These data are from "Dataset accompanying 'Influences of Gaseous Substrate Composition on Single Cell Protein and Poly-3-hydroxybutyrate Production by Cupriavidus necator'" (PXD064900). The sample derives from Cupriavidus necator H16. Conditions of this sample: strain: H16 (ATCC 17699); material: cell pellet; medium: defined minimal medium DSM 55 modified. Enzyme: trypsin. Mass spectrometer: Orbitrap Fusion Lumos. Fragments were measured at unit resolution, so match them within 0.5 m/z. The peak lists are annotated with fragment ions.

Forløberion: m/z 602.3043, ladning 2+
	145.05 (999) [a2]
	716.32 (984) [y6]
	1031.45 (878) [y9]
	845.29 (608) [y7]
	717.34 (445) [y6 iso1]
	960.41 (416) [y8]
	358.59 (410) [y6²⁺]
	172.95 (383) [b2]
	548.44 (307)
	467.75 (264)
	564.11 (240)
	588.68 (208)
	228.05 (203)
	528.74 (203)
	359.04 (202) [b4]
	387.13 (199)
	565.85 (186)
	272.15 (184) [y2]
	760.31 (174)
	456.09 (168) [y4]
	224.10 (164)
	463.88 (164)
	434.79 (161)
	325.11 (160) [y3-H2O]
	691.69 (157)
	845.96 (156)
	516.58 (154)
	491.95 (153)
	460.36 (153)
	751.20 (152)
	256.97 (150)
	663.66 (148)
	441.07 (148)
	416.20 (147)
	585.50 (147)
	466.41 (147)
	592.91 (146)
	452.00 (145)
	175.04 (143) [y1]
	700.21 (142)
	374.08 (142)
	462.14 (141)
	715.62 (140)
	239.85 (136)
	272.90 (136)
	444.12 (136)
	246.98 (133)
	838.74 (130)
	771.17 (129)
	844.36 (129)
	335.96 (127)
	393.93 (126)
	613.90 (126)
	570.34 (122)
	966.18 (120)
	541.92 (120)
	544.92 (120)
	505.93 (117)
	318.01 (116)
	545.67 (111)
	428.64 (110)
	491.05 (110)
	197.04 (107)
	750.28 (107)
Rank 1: TAADEPYLAPR, 0.99
Modified residues: none
Calculated mass: 1202.5932 Da
Mass error: +0.7 ppm
Protein: Hypothetical membrane associated protein (H16_A0454, Q0KEG7)
Protein positions: 284-294
Protein's organism: Cupriavidus necator
Residues whose order the peaks leave open: T1-A2, P6-Y7, L8-A9